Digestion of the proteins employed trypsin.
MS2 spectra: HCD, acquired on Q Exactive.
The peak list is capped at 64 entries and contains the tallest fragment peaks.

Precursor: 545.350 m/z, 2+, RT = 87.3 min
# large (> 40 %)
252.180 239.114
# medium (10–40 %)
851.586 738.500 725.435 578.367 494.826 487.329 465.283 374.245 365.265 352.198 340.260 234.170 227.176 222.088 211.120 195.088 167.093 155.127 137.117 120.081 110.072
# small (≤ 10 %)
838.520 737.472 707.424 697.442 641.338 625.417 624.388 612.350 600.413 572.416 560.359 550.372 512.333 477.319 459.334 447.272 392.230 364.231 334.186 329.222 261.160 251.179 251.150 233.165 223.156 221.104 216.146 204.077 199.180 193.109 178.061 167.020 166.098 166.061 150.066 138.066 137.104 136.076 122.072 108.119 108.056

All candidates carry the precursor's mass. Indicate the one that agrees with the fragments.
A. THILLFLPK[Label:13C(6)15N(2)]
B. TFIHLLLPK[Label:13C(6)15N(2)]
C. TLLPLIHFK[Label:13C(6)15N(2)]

Which one? A, THILLFLPK[Label:13C(6)15N(2)]. The counts of b and y ions that match are 14 for A, 7 for B and 2 for C.

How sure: 99%
Peaks accounted for: 252.180 y2; 239.114 b2; 352.198 b3; 851.586 y7; 374.245 int. LLF; 725.435 b6; 738.500 y6; 155.127 y1; 234.170 y2-H2O; 487.329 int. ILLF; 137.117 y1-H2O; 120.081 imm F; 110.072 imm H; 578.367 b5; 494.826 y8(2+); 340.260 int. ILL; 465.283 b4; 227.176 int. IL; 211.120 a2; 365.265 y3; 251.150 int. HI; 625.417 y5; 221.104 b2-H2O; 223.156 int. HI-CO; 261.160 int. LF; 838.520 b7; 233.165 int. LF-CO; 512.333 y4; 707.424 b6-H2O; 697.442 a6; 199.180 int. IL-CO; 334.186 b3-H2O; 477.319 int. HILL; 550.372 a5; 560.359 b5-H2O; 447.272 b4-H2O